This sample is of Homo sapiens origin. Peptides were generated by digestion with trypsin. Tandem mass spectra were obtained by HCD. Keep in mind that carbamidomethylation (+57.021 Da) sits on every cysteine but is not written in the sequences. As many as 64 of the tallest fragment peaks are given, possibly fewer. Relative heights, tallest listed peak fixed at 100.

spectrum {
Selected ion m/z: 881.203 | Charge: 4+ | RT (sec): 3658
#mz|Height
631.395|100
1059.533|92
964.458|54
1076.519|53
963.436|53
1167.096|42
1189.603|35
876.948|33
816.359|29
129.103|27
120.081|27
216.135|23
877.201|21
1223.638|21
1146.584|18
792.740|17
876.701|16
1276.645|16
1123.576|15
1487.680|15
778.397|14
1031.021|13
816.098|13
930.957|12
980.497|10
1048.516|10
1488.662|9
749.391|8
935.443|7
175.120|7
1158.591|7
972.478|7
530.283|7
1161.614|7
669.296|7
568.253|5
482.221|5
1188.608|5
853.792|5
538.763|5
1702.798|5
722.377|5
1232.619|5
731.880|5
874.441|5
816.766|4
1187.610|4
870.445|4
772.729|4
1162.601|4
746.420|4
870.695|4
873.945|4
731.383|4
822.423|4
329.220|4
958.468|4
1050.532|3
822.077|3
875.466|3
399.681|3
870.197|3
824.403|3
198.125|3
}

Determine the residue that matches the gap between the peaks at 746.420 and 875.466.
The gap equals 129.046 and corresponds to glutamate (E), which has a residue mass of 129.043.

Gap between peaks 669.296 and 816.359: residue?
That is a gap of 147.063, so it matches phenylalanine (F) (residue mass 147.068).

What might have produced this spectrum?
[Gln->pyro-Glu]-QGARGDTFFIISKGTVNVTREDSPSEDPVFLR
Confidence in the match: confident, 99%

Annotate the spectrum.
120.081 imm. F, 175.120 y1, 198.125 int SK-H2O, 216.135 int SK, 329.220 int ISK, 399.681 b8-H2O^2+, 482.221 b9^2+, 530.283 y9^2+, 538.763 b10^2+, 568.253 b6, 631.395 y5, 669.296 b7, 722.377 b14-H2O^2+, 731.383 b14^2+, 731.880 b14^2+ M+1, 746.420 y6, 749.391 y20^3+, 778.397 y21^3+, 792.740 b22^3+, 816.098 y22^3+, 816.359 b8, 822.423 b16-H2O^2+, 824.403 y14^2+, 853.792 y23^3+, 873.945 y15^2+, 874.441 y15^2+ M+1, 875.466 y7, 876.701 parent-H2O^4+, 876.948 parent-NH3^4+, 877.201 parent-NH3^4+ M+1, 930.957 y16^2+, 935.443 a9, 963.436 b9, 964.458 b27^3+, 980.497 y17^2+, 1031.021 y18^2+, 1050.532 y19-H2O^2+, 1076.519 b10, 1123.576 y20^2+, 1146.584 y10, 1158.591 y21-NH3^2+, 1161.614 a11, 1167.096 y21^2+, 1188.608 b22^2+, 1189.603 b11, 1223.638 y22^2+, 1276.645 b12

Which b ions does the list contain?
b6, b7, b8, b9, b10, b11, b12, b14, b22 and b27.

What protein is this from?
cGMP-dependent protein kinase 1 (PRKG1, Q13976), residues 251 to 282.

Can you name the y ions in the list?
y1, y5, y6, y7, y9, y10, y14, y15, y16, y17, y18, y20, y21, y22 and y23.

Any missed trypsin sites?
3 skipped, after R4, K13 and R20.